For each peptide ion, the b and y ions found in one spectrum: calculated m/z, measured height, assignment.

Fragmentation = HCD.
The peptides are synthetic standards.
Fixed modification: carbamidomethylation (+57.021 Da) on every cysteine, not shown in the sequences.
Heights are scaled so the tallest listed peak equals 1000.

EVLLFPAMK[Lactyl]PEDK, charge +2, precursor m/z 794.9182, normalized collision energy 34
147.113 = 151 y1
229.118 = 645 b2
262.140 = 122 y2
342.202 = 632 b3
455.286 = 84 b4
488.235 = 744 y4
688.351 = 157 y5
819.392 = 71 y6
890.429 = 99 y7
987.482 = 1000 y8
1134.550 = 299 y9

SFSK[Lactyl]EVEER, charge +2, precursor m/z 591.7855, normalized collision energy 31
175.119 = 186 y1
235.108 = 415 b2
304.162 = 240 y2
322.140 = 65 b3
431.219 = 80 y6 2+
433.204 = 214 y3
474.735 = 135 y7 2+
522.256 = 17 b4
532.273 = 323 y4
548.269 = 71 y8 2+
651.298 = 26 b5
661.315 = 630 y5
750.367 = 4 b6
861.431 = 289 y6
948.463 = 1000 y7
1095.532 = 4 y8

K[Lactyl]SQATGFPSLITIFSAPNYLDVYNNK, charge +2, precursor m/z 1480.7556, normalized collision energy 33
147.113 = 193 y1
375.199 = 388 y3
416.214 = 382 b3
538.262 = 284 y4
637.330 = 519 y5
752.357 = 453 y6
1239.600 = 1000 y10
1544.738 = 299 y13

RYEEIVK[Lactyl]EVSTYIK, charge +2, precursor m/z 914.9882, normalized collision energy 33
147.113 = 500 y1
260.197 = 428 y2
320.172 = 18 b2
423.260 = 239 y3
449.214 = 73 b3
495.766 = 387 b7 2+
524.308 = 153 y4
560.288 = 500 b8 2+
578.257 = 134 b4
609.822 = 201 b9 2+
611.340 = 192 y5
653.338 = 101 b10 2+
691.341 = 262 b5
710.408 = 90 y6
790.409 = 660 b6
839.451 = 81 y7
990.525 = 445 b7
1039.567 = 92 y8
1119.568 = 1000 b8
1138.635 = 37 y9
1218.636 = 397 b9
1251.719 = 45 y10
1305.668 = 219 b10
1380.762 = 28 y11
1406.716 = 354 b11
1569.780 = 559 b12
1682.864 = 188 b13

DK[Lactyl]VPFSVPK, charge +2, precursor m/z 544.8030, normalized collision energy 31
147.113 = 96 y1
244.166 = 539 y2
316.150 = 1000 b2
337.697 = 37 y6 2+
343.234 = 79 y3
415.219 = 301 b3
430.266 = 71 y4
487.289 = 26 y8 2+
577.334 = 23 y5
659.340 = 14 b5
674.387 = 847 y6
746.372 = 16 b6
773.456 = 241 y7

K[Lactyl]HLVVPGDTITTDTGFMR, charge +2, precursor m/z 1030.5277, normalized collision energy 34
175.119 = 116 y1
338.182 = 819 b2
451.266 = 498 b3
550.335 = 322 b4
611.297 = 239 y5
649.403 = 246 b5
726.324 = 19 y6
827.372 = 23 y7
928.419 = 35 y8
1142.551 = 145 y10
1257.578 = 27 y11
1314.599 = 66 y12
1411.652 = 1000 y13
1510.721 = 214 y14
1609.789 = 194 y15
1722.873 = 119 y16

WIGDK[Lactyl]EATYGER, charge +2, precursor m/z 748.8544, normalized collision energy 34
175.119 = 127 y1
300.171 = 46 b2
304.162 = 6 y2
357.192 = 7 b3
361.183 = 55 y3
472.219 = 21 b4
487.235 = 4 b8 2+
513.249 = 10 y8 2+
524.246 = 62 y4
625.294 = 93 y5
655.815 = 8 y11 2+
672.335 = 19 b5
696.331 = 214 y6
825.374 = 195 y7
1025.490 = 231 y8
1136.526 = 5 b9
1140.517 = 83 y9
1197.538 = 1000 y10
1310.622 = 104 y11

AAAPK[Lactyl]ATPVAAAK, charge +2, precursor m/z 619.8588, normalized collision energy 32
143.081 = 319 b2
147.113 = 76 y1
214.119 = 87 b3
218.150 = 66 y2
289.187 = 33 y3
311.171 = 13 b4
360.224 = 49 y4
440.250 = 34 b9 2+
459.293 = 2 y5
464.777 = 25 y9 2+
511.287 = 26 b5
513.303 = 1000 y10 2+
548.822 = 125 y11 2+
556.345 = 99 y6
582.325 = 18 b6
657.393 = 62 y7
683.372 = 1 b7
728.430 = 181 y8
879.493 = 24 b9
928.546 = 83 y9
950.531 = 3 b10
1021.568 = 2 b11
1025.599 = 200 y10
1096.636 = 12 y11

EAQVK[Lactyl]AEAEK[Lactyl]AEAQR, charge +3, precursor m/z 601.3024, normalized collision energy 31
175.119 = 521 y1
201.087 = 361 b2
252.132 = 23 y4 2+
303.178 = 289 y2
329.146 = 250 b3
350.187 = 6 b6 2+
374.215 = 378 y3
387.709 = 96 y6 2+
414.709 = 23 b7 2+
452.230 = 92 y7 2+
487.749 = 16 y8 2+
503.257 = 622 y4
514.748 = 21 b9 2+
574.294 = 1000 y5
614.806 = 11 b10 2+
650.325 = 12 b11 2+
687.847 = 50 y11 2+
699.367 = 241 b6
750.365 = 18 b13 2+
774.410 = 356 y6
801.410 = 100 y13 2+
828.410 = 133 b7
899.447 = 112 b8
903.453 = 183 y7
974.490 = 124 y8
1028.490 = 110 b9
1103.533 = 60 y9
1174.570 = 12 y10
1228.606 = 12 b10

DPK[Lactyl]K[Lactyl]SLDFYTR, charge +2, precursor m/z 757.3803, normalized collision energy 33
175.119 = 709 y1
213.087 = 130 b2
276.167 = 98 y2
351.166 = 41 y5 2+
413.203 = 1000 b3
439.230 = 233 y3
586.298 = 452 y4
613.319 = 123 b4
701.325 = 206 y5
814.409 = 190 y6
901.441 = 803 y7
1101.557 = 455 y8
1238.594 = 197 b9
1301.674 = 81 y9